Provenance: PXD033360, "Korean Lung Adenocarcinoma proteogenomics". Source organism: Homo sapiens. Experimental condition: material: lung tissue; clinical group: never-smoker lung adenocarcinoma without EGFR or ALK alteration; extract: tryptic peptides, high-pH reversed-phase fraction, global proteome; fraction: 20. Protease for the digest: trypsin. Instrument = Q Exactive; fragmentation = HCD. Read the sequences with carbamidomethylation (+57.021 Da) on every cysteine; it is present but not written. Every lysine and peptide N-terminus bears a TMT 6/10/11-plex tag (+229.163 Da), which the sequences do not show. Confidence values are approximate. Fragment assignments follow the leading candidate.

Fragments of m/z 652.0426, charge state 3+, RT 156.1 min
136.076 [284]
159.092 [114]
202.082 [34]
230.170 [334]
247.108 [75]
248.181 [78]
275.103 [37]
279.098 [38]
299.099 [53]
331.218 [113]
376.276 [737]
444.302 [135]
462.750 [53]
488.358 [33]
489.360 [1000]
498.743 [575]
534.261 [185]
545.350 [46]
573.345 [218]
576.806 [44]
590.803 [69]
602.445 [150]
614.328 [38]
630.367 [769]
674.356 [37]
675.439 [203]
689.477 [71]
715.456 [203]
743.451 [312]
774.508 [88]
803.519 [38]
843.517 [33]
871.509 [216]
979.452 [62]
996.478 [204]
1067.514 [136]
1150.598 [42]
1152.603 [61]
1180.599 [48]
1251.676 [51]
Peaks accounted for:
376.28: y1 +K
489.36: y2 +L
675.44: y3 +W
774.51: y4 +V
444.30: y5++ +I
996.48: b6
498.74: b6++
1067.51: b7 +A
534.26: b7++
1180.60: b8 +I
590.80: b8++
614.33: b3-NH3
979.45: b6-NH3
1152.60: a8
136.08: imm(Y)
159.09: imm(W)
230.17: intact tag
Best candidate: RMNYSDAIVWLK - highly likely
Modifications: only the fixed ones
Monoisotopic mass: 1953.0912 Da
Precursor error: +7.6 ppm
Share of listed intensity explained: 61%
Bonds covered: 6 of 11
Protein match: Asparagine--tRNA ligase, cytoplasmic (NARS1, O43776)
Taxon: Homo sapiens
Observed mass: 1953.106 Da
Residues whose order the peaks leave open: R1-D6